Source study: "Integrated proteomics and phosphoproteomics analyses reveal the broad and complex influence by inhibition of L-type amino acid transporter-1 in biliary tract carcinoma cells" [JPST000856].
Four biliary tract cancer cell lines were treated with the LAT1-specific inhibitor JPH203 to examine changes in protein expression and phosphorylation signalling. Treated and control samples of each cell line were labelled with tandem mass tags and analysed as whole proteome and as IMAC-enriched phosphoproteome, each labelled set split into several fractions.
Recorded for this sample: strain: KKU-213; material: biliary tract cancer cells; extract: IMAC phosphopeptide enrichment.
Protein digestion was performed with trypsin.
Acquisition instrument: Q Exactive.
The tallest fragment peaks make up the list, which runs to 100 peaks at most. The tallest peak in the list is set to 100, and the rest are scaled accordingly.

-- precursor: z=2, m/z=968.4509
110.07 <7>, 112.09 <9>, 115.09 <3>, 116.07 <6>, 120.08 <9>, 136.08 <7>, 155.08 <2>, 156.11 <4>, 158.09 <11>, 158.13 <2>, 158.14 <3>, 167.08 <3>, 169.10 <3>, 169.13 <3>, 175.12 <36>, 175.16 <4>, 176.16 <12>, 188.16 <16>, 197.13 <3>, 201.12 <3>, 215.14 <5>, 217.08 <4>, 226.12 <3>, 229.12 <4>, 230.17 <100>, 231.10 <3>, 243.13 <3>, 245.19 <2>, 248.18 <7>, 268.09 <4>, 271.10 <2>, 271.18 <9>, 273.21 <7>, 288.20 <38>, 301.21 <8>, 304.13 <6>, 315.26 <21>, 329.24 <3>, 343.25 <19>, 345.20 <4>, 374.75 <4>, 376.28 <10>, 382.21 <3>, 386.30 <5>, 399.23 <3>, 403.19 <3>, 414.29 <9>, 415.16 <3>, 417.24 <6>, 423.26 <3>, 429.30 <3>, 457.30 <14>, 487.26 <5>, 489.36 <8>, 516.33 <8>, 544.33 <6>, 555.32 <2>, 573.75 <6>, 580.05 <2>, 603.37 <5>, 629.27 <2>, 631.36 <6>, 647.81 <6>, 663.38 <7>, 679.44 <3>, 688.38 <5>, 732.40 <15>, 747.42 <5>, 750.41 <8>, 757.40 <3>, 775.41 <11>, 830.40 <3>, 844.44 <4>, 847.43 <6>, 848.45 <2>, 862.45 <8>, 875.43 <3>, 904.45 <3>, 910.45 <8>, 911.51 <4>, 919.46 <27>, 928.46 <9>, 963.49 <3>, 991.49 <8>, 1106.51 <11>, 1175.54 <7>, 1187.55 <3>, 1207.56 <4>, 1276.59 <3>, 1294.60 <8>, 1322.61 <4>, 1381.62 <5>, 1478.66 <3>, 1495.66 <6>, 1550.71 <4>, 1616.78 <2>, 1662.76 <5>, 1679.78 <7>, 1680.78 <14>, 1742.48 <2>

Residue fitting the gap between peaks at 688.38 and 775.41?
Peak-to-peak difference 87.03; matches serine (S), residue mass 87.03.

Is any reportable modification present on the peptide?
Yep: a TMT 6/10/11-plex tag on the N-terminus and phosphorylation on S10.

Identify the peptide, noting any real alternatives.
[+229.1629]-LNSSGSSEDS[+79.9663]FVEIR
Conf.: 0.99

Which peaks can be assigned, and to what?
112.09,imm R-NH3
120.08,imm F
158.09,y1-NH3
175.12,y1
201.12,internal-VE-CO
215.14,internal-EI-CO
217.08,internal-SE
229.12,internal-VE
230.17,whole tag
243.13,internal-EI
271.18,y2-NH3
288.20,y2
315.26,a1
343.25,b1
399.23,y3-H2O
417.24,y3
429.30,a2
457.30,b2
516.33,a3
544.33,b3
603.37,a4
631.36,b4
663.38,y5
688.38,b5
732.40,y6-H3PO4
747.42,a6
757.40,b6-H2O
775.41,b6
844.44,b7-H2O
847.43,y7-H3PO4
862.45,b7
919.46,p-H3PO4++
963.49,a8
991.49,b8
1106.51,b9
1175.54,b10-H3PO4
1207.56,y11-H3PO4
1322.61,b11-H3PO4
1381.62,y13-H3PO4
1495.66,y14-H3PO4
1550.71,b13-H3PO4